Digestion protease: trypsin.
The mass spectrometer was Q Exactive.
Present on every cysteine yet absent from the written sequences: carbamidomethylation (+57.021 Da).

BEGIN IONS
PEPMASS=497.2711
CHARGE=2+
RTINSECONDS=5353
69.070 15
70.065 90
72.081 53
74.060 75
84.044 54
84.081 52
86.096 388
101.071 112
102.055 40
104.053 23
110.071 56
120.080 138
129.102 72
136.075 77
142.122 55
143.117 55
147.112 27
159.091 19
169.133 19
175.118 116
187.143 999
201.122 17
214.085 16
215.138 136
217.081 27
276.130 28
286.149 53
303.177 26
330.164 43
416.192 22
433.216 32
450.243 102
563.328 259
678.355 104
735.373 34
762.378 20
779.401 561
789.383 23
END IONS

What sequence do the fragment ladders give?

The precursor sits at m/z 497.2711 with charge 2+, so the neutral mass is 992.528 Da.

From a start of water plus a proton (19.018), the y ions read from the C-terminal end:
y1 175.118: +156.100 = R
y2 303.177: +128.059 = Q
y3 450.243: +147.066 = F
y4 563.328: +113.085 = L/I
y5 678.355: +115.027 = D
y6 779.401: +101.046 = T
What remains between the final y ion and the whole peptide (MH+)? 214.13 = possibly L/I + T (order not shown)

These steps get as far as [214.13]TDLFQR, leaving the gaps open. L = Leu or Ile.

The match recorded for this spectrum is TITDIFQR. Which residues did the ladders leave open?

214.13 Da is TI, whose residues add up to 214.132.
Peptide mass: 992.529 Da (calculated).

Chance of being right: 0.99
Fragment ions: {"74.060": "a1", "84.044": "imm Q-NH3", "86.096": "imm L/I", "101.071": "imm Q", "120.080": "imm F", "175.118": "y1", "187.143": "a2", "215.138": "b2", "217.081": "internal TD", "276.130": "internal FQ", "286.149": "y2-NH3", "303.177": "y2", "330.164": "internal ITD", "433.216": "y3-NH3", "450.243": "y3", "563.328": "y4", "678.355": "y5", "762.378": "y6-NH3", "779.401": "y6"}